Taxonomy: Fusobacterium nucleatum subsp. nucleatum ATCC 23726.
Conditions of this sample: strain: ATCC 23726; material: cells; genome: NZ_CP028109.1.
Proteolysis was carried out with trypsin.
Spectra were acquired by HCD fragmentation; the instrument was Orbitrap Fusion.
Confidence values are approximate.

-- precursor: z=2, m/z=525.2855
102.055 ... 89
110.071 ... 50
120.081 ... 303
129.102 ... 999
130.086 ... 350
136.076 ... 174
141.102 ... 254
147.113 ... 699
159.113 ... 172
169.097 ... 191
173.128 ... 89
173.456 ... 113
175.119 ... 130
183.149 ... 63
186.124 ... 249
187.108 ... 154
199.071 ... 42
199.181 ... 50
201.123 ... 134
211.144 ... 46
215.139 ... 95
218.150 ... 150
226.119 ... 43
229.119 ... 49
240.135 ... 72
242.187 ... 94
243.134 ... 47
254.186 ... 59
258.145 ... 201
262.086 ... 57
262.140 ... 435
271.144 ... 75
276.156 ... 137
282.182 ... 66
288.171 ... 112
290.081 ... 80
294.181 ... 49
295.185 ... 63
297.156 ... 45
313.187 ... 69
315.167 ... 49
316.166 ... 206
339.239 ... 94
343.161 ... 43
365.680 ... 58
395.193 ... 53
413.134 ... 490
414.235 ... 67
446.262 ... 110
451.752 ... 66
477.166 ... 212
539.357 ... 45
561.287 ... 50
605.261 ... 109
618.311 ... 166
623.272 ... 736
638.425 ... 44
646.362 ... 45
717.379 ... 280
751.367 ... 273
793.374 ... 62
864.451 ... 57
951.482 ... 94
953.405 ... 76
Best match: FK(cam)VGDGIEK
Confidence: 0.65
Lower-ranked matches: (cam)-FKVGDGIEK (confidence 0.25)
The doubt is over which residue is modified.
Source protein: Elongation factor Ts (tsf, Q8R600)
Species: Fusobacterium nucleatum
Ion assignments (first sequence): Imm-E at 102.055, Imm-F at 120.081, y1-H2O at 129.102, y1-NH3 at 130.086, y1 at 147.113, y2-H2O at 258.145, y2 at 276.156, b2-NH3 at 316.166, internal GDGI at 343.161, y4 at 446.262, y8++ at 451.752, y5 at 561.287, y6 at 618.311, y7 at 717.379